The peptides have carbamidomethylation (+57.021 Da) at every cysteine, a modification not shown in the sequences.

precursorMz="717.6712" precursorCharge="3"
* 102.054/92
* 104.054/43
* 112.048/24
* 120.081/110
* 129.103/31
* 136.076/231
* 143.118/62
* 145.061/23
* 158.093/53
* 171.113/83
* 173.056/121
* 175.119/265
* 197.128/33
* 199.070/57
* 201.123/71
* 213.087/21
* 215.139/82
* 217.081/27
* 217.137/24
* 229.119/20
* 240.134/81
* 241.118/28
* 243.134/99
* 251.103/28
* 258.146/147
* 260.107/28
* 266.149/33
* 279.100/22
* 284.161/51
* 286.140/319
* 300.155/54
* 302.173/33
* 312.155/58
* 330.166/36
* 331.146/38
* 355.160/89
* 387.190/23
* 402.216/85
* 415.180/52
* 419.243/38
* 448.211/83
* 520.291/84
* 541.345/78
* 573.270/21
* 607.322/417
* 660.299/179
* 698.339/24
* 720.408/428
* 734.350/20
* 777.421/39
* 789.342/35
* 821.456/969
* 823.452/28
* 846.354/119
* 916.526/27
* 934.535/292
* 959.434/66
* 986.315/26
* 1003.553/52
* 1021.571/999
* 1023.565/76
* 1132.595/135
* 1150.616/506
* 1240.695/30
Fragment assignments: {"175.119": "y1 +R", "448.211": "y4 +ESG", "660.299": "y6 +PD", "789.342": "y7 +E", "846.354": "y8 +G", "959.434": "y9 +L", "260.107": "b2 +VC", "331.146": "b3 +A", "573.270": "b5 +IE", "158.093": "y1-NH3", "102.054": "E immonium", "136.076": "Y immonium"}
Assignment: VCAIEVLDYELGEPDESGR
Certainty: probable
Modified residues: only the fixed ones | Molecular formula: C91H143N23O35S | Theoretical neutral mass: 2149.9838 Da | Share of listed intensity explained: 16% | Backbone bonds with an ion: 9 of 18 | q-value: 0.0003 | Protein: Oxidoreductase (gltA, S5ZM04) | Precursor neutral mass: 2149.992 Da
Another precursor seems to contribute: DGLESLTLSTMIR, 2+, precursor 718.38. Ions: b2 173.056, b3 286.140, b4 415.180, y3 419.243, y4 520.291, y5 607.322, y6 720.408, y7 821.456, y8 934.535, y9 1021.571, y10 1150.616

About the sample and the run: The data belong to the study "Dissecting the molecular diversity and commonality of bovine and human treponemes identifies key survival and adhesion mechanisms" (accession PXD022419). Conditions of this sample: organism: Treponema pedis; material: cell pellet. enzyme=trypsin. The spectra were recorded on Q Exactive.